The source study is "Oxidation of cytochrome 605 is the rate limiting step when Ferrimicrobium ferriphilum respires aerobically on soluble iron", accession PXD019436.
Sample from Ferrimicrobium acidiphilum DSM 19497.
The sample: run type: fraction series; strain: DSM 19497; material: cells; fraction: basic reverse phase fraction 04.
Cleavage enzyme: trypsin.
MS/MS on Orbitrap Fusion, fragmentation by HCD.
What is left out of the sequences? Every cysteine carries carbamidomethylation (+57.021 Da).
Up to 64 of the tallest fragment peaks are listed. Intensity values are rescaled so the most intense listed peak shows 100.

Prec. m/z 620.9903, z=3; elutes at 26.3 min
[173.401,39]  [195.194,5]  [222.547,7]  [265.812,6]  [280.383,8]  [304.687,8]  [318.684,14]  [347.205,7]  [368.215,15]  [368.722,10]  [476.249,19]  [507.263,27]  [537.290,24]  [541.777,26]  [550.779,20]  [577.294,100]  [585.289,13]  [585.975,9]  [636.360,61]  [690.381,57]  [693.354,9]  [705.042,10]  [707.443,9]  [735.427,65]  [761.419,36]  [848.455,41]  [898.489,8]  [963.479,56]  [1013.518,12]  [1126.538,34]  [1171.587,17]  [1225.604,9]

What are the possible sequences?
RHGSVVVYDSALTETAR (almost certain, 99%)

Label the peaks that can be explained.
577.294 -> y5, 735.427 -> b7, 636.360 -> b6, 690.381 -> y6, 963.479 -> y9, 848.455 -> y8, 761.419 -> y7, 1126.538 -> y10, 507.263 -> b9²⁺, 541.777 -> b10-H2O²⁺, 537.290 -> b5, 550.779 -> b10²⁺, 476.249 -> y4, 1171.587 -> b11, 368.215 -> b7²⁺, 318.684 -> b6²⁺, 1013.518 -> b9, 1225.604 -> y11, 898.489 -> b8, 347.205 -> y3

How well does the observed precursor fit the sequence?
Calc. m/z 620.9903, error +0.1 ppm.

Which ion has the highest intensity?
m/z 577.294 is y5: the last 5 residues (TETAR), charge 1+.

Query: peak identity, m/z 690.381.
Identity of m/z 690.381: y6 - the last 6 residues (LTETAR), charge 1+.

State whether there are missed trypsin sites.
The peptide has 1, after R1.